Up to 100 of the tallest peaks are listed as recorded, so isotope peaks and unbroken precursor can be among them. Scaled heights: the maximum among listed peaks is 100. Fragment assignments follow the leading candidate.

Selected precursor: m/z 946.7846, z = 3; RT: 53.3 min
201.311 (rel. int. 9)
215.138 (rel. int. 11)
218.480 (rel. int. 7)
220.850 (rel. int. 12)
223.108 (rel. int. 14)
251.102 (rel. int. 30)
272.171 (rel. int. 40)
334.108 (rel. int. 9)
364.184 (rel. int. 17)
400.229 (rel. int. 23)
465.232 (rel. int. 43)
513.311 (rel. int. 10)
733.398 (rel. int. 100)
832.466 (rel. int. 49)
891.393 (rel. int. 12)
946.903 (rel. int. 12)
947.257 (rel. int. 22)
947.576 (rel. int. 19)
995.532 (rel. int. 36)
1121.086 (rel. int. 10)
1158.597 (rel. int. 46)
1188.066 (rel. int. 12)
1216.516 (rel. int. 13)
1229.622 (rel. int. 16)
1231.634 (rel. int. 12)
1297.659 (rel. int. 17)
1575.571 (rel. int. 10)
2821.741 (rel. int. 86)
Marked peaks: 272.17 is y2, 400.23 is y3, 513.31 is y4, 733.40 is y6, 832.47 is y7, 995.53 is y8, 1158.60 is y9, 1229.62 is y10, 251.10 is b2, 364.18 is b3, 465.23 is b4, 223.11 is a2, 215.14 is LT internal
Possible peptides:
* SYLTPGDSSSGWTAGAAAYYVGYLQPR - fairly confident
Modified residues: none | Elemental formula: C129H184N32O41 | Matched intensity: 62% | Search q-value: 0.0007

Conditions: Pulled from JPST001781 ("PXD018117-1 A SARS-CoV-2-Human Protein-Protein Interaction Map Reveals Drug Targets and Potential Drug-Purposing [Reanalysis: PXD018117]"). Affinity-purification mass spectrometry was used to map physical interactions between 26 SARS-CoV-2 proteins, used as baits, and human host proteins in cultured human cells, to find druggable host factors. The proteins had been digested by trypsin. Acquired on Q Exactive Plus.